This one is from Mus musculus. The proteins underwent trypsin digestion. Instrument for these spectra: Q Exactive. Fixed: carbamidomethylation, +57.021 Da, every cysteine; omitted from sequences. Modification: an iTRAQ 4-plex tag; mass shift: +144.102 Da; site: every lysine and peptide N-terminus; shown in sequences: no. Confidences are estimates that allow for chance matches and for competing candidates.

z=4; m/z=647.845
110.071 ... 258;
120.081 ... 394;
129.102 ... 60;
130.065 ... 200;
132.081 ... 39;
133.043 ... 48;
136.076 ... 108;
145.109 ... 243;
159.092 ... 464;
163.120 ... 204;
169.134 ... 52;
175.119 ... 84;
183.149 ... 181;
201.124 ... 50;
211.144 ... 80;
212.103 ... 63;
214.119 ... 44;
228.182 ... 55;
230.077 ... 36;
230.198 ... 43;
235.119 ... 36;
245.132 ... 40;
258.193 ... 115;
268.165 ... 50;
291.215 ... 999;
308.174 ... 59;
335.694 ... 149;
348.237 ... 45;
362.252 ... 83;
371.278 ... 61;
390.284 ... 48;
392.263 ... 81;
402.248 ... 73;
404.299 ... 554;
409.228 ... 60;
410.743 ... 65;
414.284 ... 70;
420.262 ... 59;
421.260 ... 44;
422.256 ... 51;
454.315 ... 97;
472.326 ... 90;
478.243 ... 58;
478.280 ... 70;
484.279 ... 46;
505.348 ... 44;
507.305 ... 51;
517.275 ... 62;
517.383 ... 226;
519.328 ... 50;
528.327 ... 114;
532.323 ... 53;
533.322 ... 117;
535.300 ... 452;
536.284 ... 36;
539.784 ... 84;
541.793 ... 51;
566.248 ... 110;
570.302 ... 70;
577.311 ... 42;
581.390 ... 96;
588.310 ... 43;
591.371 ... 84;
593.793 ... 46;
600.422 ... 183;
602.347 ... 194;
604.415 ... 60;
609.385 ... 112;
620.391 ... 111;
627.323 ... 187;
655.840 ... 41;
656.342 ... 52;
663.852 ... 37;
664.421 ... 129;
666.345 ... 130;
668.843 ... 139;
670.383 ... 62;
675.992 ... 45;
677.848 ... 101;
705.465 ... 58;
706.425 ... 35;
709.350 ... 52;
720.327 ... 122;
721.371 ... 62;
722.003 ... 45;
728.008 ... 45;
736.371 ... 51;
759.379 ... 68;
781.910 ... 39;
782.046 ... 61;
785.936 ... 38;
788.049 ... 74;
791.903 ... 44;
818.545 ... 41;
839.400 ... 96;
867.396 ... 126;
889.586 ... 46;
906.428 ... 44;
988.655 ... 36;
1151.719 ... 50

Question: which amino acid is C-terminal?
K, that is, lysine.

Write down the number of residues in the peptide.
Residue count: 20.

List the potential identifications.
IITHPNFN[Deamidated]GNTLDNDIM[Oxidation]LIK [very strong]

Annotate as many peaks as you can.
* 291.215 = y_1
* 404.299 = y_2
* 517.383 = y_3
* 664.421 = y_4
* 258.193 = b_1
* 371.278 = b_2
* 472.326 = b_3
* 609.385 = b_4
* 410.743 = b_6++
* 484.279 = b_7++
* 541.793 = b_8++
* 570.302 = b_9++
* 627.323 = b_10++
* 677.848 = b_11++
* 791.903 = b_13++
* 600.422 = y_4-CH4SO
* 454.315 = b_3-H2O
* 591.371 = b_4-H2O
* 668.843 = b_11-H2O++
* 230.198 = a_1
* 581.390 = a_4
* 110.071 = Imm-H
* 120.081 = Imm-F
* 145.109 = cleaved tag

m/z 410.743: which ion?
m/z 410.743 represents b_6++, namely the first 6 residues (IITHPN), charge 2+.

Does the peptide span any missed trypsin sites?
No missed sites.

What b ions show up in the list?
b1, b2, b3, b4, b6, b7, b8, b9, b10, b11 and b13.

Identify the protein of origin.
Trypsin (P00761, Sus scrofa), residues 78 to 97.